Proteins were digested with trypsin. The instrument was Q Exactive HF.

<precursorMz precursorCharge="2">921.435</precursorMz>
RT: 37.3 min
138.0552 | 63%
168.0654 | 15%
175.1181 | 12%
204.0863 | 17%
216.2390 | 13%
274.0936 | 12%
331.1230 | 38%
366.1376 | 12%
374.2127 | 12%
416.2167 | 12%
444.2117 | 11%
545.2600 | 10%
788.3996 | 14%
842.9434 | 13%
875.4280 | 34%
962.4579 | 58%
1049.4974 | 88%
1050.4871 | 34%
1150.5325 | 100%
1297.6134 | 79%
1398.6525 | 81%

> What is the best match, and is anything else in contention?
1. SDAGLTFTSSSGQQTAQR, probability 0.99

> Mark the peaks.
175.12 (y1); 331.12 (b4); 374.21 (y3); 444.21 (b5); 545.26 (b6); 788.40 (y7); 875.43 (y8); 962.46 (y9); 1049.50 (y10); 1150.53 (y11); 1297.61 (y12); 1398.65 (y13)